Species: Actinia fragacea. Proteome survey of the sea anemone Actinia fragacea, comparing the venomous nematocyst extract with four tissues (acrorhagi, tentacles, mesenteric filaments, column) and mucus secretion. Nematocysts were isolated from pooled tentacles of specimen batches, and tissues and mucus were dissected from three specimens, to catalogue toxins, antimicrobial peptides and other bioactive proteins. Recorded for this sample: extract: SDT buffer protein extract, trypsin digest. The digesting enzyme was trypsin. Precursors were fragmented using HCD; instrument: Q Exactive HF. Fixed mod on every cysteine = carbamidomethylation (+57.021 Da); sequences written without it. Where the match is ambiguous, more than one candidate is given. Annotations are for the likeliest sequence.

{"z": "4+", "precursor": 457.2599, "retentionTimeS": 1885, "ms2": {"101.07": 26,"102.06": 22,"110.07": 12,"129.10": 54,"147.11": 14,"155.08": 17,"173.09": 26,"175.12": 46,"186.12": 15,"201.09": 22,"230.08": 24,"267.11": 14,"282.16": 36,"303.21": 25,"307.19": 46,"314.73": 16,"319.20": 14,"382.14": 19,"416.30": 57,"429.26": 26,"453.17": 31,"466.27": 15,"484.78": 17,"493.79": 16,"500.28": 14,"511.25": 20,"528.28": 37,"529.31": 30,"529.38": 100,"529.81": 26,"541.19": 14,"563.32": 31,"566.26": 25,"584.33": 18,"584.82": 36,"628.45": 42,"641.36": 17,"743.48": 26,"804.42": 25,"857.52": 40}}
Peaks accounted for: 175.12: y1, 303.21: y2, 416.30: y3, 529.38: y4, 186.12: b2, 528.28: b5, 804.42: b7, 641.36: y10-NH3^2, 511.25: b5-NH3, 500.28: a5, 101.07: Imm-Q
Candidates: {"KGNIDYITYTQILKR": "very high, 98%"}
PTMs: none; Molecular formula: C83H136N22O24; Backbone bonds with an ion: 7 of 14; Residues whose order the peaks leave open: K1-G2, N3-D5, Y6-I7, T8-Q11